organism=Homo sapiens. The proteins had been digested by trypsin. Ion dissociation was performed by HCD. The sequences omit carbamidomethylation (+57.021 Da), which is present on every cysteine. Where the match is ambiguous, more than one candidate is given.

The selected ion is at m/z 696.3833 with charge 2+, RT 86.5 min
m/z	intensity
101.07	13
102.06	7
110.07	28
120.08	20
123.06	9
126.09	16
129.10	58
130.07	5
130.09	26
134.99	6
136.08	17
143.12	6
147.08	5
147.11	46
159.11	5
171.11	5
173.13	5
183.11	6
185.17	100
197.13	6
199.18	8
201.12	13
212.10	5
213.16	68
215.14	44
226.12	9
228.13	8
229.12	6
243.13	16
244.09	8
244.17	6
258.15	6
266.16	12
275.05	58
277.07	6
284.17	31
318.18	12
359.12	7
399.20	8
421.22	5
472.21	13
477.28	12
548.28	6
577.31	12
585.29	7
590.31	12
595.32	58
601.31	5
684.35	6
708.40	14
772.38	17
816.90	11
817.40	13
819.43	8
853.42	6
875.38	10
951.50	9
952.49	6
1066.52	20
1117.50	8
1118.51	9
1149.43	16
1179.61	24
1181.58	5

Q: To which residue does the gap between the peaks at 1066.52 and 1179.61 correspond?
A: That is a gap of 113.09, so it matches leucine or isoleucine (L/I) (residue mass 113.08).

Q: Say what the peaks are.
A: y1 +K = 147.11, y2 +H = 284.17, y3 +D = 399.20, y5 +PV = 595.32, y6 +L = 708.40, y8 +DQ = 951.50, y9 +D = 1066.52, y10 +I = 1179.61, y10²⁺ = 590.31, b2 +VI = 213.16, y1-H2O = 129.10, y1-NH3 = 130.09, y2-H2O = 266.16, y5-H2O = 577.31, a2 = 185.17, internal PV = 197.13, internal ID-CO = 201.12, internal ID = 229.12, internal DQ = 244.09, internal DDQ = 359.12, internal IDDQ = 472.21, Q immonium = 101.07, H immonium = 110.07

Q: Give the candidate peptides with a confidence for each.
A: VIIDDQLPVDHK
Confidence: near certain
Close rivals: none close

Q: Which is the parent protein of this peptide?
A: Calpain-7 (CAPN7, Q9Y6W3), residues 345 to 356.

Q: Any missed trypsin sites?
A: Count: 0.

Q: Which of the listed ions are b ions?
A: b2.